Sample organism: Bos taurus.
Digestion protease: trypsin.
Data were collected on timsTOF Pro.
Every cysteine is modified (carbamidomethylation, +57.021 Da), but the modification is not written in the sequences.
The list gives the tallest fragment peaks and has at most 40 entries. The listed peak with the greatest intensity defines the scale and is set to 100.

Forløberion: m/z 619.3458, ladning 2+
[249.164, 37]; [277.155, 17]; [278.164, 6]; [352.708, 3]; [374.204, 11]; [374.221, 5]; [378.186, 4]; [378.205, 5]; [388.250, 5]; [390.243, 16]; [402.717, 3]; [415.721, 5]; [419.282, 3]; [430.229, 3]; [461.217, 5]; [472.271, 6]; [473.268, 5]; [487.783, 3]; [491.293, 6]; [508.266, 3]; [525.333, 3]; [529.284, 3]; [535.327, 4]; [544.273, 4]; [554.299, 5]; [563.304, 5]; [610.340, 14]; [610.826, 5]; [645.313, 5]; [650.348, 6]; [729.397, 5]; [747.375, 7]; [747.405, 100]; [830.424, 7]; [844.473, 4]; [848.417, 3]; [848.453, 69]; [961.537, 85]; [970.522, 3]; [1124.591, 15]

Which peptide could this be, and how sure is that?
#1 IYLTPDFLAGK, 0.99

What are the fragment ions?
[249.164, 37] [a2]; [277.155, 17] [b2]; [278.164, 6] [?]; [352.708, 3] [?]; [374.204, 11] [y7++]; [374.221, 5] [?]; [378.186, 4] [?]; [378.205, 5] [int(YLT)]; [388.250, 5] [y4]; [390.243, 16] [b3]; [402.717, 3] [?]; [415.721, 5] [y8-H2O++]; [419.282, 3] [?]; [430.229, 3] [?]; [461.217, 5] [?]; [472.271, 6] [y9-H2O++]; [473.268, 5] [b4-H2O]; [487.783, 3] [?]; [491.293, 6] [b4]; [508.266, 3] [?]; [525.333, 3] [?]; [529.284, 3] [?]; [535.327, 4] [y5]; [544.273, 4] [?]; [554.299, 5] [y10-NH3++]; [563.304, 5] [?]; [610.340, 14] [prec-H2O++]; [610.826, 5] [prec-NH3++]; [645.313, 5] [?]; [650.348, 6] [y6]; [729.397, 5] [y7-H2O]; [747.375, 7] [?]; [747.405, 100] [y7]; [830.424, 7] [y8-H2O]; [844.473, 4] [?]; [848.417, 3] [?]; [848.453, 69] [y8]; [961.537, 85] [y9]; [970.522, 3] [?]; [1124.591, 15] [y10]